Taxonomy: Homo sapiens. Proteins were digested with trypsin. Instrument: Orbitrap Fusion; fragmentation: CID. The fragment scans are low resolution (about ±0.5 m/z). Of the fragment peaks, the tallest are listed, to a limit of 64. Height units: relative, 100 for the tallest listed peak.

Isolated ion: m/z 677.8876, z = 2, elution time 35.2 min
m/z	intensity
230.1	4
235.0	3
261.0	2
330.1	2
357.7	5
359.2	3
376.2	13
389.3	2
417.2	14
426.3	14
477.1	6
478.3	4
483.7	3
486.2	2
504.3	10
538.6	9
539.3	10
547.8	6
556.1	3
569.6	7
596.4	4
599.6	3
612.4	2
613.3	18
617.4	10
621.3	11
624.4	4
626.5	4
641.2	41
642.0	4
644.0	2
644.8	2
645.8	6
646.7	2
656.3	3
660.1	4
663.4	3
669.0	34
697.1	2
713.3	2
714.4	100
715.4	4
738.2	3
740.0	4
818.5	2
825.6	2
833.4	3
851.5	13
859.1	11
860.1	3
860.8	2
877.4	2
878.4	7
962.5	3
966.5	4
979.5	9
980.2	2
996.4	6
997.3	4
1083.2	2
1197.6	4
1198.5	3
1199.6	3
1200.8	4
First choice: IFQDHPLQK(+229.16)
How sure: 99%
Also possible: -
Modifications: a TMT 6/10/11-plex tag on K9
Monoisotopic mass: 1353.7608 Da
Explained intensity: 63%
Bond coverage: 8 of 8
Order not fixed by the main ion series: none
Labelled peaks:
230.1	4	?
235.0	3	?
261.0	2	b2
330.1	2	?
357.7	5	y4^2
359.2	3	y1-NH3
376.2	13	y1
389.3	2	b3
417.2	14	b7-H2O^2 or y5-H2O^2
426.3	14	y5^2 or b7^2
477.1	6	?
478.3	4	?
483.7	3	?
486.2	2	b4-H2O
504.3	10	y2
538.6	9	?
539.3	10	?
547.8	6	y7^2
556.1	3	?
569.6	7	?
596.4	4	?
599.6	3	?
612.4	2	?
613.3	18	?
617.4	10	y3
621.3	11	y8^2
624.4	4	?
626.5	4	?
641.2	41	b5
642.0	4	b5+i
644.0	2	?
644.8	2	?
645.8	6	?
646.7	2	?
656.3	3	?
660.1	4	?
663.4	3	?
669.0	34	parent-H2O^2
697.1	2	?
713.3	2	?
714.4	100	y4
715.4	4	y4+i
738.2	3	b6
740.0	4	?
818.5	2	?
825.6	2	?
833.4	3	?
851.5	13	y5
859.1	11	?
860.1	3	?
860.8	2	?
877.4	2	?
878.4	7	?
962.5	3	?
966.5	4	y6
979.5	9	b8
980.2	2	?
996.4	6	?
997.3	4	?
1083.2	2	?
1197.6	4	?
1198.5	3	?
1199.6	3	?
1200.8	4	?